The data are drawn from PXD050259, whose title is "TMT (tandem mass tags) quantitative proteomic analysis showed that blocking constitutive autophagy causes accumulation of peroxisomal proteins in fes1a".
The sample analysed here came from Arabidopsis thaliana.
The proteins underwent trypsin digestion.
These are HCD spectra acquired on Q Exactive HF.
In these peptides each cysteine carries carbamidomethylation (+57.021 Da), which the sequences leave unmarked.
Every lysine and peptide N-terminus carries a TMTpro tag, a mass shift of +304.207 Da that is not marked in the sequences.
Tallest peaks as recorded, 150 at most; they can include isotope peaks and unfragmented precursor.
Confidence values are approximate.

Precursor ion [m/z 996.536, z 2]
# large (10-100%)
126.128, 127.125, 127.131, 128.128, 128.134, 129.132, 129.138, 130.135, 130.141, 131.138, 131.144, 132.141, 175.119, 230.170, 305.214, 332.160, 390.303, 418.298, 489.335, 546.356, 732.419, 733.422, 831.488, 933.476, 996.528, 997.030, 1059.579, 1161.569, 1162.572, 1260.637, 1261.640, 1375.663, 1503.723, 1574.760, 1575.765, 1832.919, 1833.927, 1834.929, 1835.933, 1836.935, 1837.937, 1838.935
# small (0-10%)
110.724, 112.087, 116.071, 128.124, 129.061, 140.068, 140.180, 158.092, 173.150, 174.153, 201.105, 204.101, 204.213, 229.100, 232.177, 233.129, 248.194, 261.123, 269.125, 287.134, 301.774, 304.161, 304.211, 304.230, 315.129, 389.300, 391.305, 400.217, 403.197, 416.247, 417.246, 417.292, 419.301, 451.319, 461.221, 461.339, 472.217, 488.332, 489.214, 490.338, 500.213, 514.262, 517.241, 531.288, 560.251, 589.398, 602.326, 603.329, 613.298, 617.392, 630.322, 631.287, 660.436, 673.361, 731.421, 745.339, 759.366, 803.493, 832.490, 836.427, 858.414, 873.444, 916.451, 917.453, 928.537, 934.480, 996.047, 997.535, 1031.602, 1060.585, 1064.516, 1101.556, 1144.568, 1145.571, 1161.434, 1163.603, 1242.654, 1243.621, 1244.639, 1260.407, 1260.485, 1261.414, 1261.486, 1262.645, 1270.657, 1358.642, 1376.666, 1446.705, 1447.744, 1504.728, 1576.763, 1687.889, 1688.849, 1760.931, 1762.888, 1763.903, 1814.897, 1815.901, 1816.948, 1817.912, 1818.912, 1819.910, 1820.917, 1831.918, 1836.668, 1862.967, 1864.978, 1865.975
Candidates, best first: {"IAGADVPMPYAANLER": "99%"}
Modified residues: only the fixed ones
Calculated mass: 1991.0471 Da
Intensity explained: 81%
Bond coverage: 15 of 15
Neutral mass: 1991.057 Da
Order not fixed by the main ion series: none
Peak identities:
- Imm-R-NH3, 112.087
- reporter ion, 126.128
- reporter ion, 127.125
- reporter ion, 127.131
- reporter ion, 128.124
- reporter ion, 128.128
- reporter ion, 128.134
- reporter ion, 129.132
- reporter ion, 129.138
- reporter ion, 130.135
- reporter ion, 130.141
- reporter ion, 131.138
- reporter ion, 131.144
- reporter ion, 132.141
- y_1-NH3, 158.092
- y_1, 175.119
- internal PM-CO, 201.105
- internal PM, 229.100
- internal PY-CO, 233.129
- internal PY, 261.123
- y_2-NH3, 287.134
- y_2, 304.161
- intact tag, 305.214
- internal AGAD, 315.129
- internal PYA, 332.160
- a_1, 390.303
- a_1 M+1, 391.305
- y_3-NH3, 400.217
- internal PYAA, 403.197
- y_3, 417.246
- b_1, 418.298
- b_1 M+1, 419.301
- a_2, 461.339
- internal PMPY, 489.214
- b_2, 489.335
- b_2 M+1, 490.338
- y_4-NH3, 514.262
- internal PYAAN, 517.241
- y_4, 531.288
- b_3, 546.356
- internal PMPYA, 560.251
- a_4, 589.398
- y_5, 602.326
- y_5 M+1, 603.329
- b_4, 617.392
- internal PYAANL, 630.322
- internal PMPYAA, 631.287
- y_6, 673.361
- b_5, 732.419
- b_5 M+1, 733.422
- a_6, 803.493
- b_6, 831.488
- b_6 M+1, 832.490
- y_7, 836.427
- y_8-NH3, 916.451
- y_8-NH3 M+1, 917.453
- b_7, 928.537
- y_8, 933.476
- y_8 M+1, 934.480
- p²⁺, 996.528
- p²⁺ M+1, 997.030
- p²⁺ M+2, 997.535
- b_8, 1059.579
- b_8 M+1, 1060.585
- y_9, 1064.516
- y_10, 1161.569
- y_10 M+1, 1162.572
- y_11-NH3, 1243.621
- y_11, 1260.637
- y_11 M+1, 1261.640
- y_11 M+2, 1262.645
- y_12-NH3, 1358.642
- y_12, 1375.663
- y_12 M+1, 1376.666
- y_13, 1446.705
- y_14, 1503.723
- y_14 M+1, 1504.728
- y_15, 1574.760
- y_15 M+1, 1575.765
- y_15 M+2, 1576.763